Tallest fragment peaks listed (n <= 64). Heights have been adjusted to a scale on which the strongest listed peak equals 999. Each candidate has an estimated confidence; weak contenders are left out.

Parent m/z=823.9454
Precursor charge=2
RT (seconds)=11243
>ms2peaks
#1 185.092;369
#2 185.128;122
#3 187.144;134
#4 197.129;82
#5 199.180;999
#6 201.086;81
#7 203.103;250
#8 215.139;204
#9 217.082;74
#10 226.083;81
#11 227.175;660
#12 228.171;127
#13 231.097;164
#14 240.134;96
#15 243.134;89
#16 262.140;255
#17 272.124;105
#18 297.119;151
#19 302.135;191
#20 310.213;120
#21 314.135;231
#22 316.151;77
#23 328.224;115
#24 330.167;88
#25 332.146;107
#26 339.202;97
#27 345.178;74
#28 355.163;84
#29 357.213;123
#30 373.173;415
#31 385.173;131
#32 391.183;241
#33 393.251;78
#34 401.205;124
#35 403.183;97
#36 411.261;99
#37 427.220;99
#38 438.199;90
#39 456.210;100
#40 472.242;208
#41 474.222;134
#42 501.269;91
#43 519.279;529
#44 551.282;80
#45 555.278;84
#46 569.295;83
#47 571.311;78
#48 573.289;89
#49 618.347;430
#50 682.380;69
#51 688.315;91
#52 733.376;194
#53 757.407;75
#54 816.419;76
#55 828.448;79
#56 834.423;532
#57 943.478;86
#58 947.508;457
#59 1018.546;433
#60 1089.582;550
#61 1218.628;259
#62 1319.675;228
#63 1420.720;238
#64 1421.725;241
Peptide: LLTTEAAITDVKEDK [0.99]
Chemical formula: C71H123N17O27 | Precursor error: -0.7 ppm | Matched intensity: 84% | Bond coverage: 12 of 14 | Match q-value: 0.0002 | Source protein: Chaperonin GroEL (groEL, Q8KF02) | Position in protein: 515-529 | Taxon: Chlorobaculum tepidum | Observed mass: 1645.876 Da | Cleavage: one end was not made by the enzyme | Stretches of unproven order: D14-K15
Explained peaks:
ion	m/z
y2	262.140
y3	391.183
y4	519.279
y5	618.347
y6	733.376
y7	834.423
y8	947.508
y9	1018.546
y10	1089.582
y11	1218.628
y12	1319.675
y13	1420.720
b2	227.175
b3	328.224
y3-H2O	373.173
y4-H2O	501.269
y7-H2O	816.419
b3-H2O	310.213
b4-H2O	411.261
b7-H2O	682.380
a2	199.180
internal TT-H2O	185.092
internal AI	185.128
internal LT-CO	187.144
internal LT-H2O	197.129
internal EA	201.086
internal TT	203.103
internal LT	215.139
internal TD	217.082
internal VK	228.171
internal TE	231.097
internal EAA	272.124
internal TEA	302.135
internal TTE-H2O	314.135
internal TDV	316.151
internal ITD	330.167
internal TTE	332.146
internal VKE-H2O	339.202
internal VKE	357.213
internal AITD	401.205
internal TTEA	403.183
internal DVKE	472.242
y13 iso1	1421.725

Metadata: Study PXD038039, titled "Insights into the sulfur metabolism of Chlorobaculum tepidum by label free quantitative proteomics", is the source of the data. The sample analysed here came from Chlorobaculum tepidum TLS. Conditions of this sample: material: whole cell lysate; time: 20 hours post incubation. Enzyme: trypsin. Precursor fragmentation: HCD.